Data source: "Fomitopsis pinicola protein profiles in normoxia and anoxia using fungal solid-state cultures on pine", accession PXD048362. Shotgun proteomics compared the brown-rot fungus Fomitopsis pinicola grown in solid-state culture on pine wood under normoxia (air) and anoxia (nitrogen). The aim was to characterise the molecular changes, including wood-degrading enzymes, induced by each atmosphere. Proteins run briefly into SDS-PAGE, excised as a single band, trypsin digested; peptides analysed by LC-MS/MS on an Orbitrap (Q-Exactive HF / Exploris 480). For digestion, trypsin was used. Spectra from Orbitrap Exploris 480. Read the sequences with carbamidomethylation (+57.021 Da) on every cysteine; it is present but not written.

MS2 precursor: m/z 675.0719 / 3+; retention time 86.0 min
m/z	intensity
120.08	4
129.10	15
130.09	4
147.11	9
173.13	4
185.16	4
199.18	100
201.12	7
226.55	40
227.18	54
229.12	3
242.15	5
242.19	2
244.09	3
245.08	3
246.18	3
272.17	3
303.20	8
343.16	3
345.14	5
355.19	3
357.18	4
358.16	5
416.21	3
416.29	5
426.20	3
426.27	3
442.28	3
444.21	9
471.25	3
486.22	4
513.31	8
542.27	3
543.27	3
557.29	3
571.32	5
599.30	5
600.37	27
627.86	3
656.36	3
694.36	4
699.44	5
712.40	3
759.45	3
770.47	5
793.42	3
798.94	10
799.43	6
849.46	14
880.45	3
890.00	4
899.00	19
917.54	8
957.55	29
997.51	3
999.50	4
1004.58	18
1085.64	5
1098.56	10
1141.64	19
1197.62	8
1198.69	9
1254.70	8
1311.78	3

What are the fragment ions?
272.17  y2
442.28  y4
513.31  y5
759.45  y7
957.55  y9
1085.64  y10
227.18  b2
471.25  b4
199.18  a2
201.12  int(DI-CO)
229.12  int(DI)
242.15  int(IQ)
242.19  int(LK)
245.08  int(ED)
357.18  int(DIQ)
358.16  int(LED)
486.22  int(EDIQ)
120.08  imm F

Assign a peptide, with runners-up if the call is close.
LLEDIQILKPTFVAAVPR (confidence 0.99)

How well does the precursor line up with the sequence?
The calculated m/z comes out at 675.0699, for an error of +3.0 ppm.

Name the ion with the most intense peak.
The ion observed at m/z 199.18 is a2. It represents the first 2 residues (LL), charge 1+, minus CO.

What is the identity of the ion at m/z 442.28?
m/z 442.28 is y4: the last 4 residues (AVPR), charge 1+.

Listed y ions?
y2, y4, y5, y7, y9 and y10.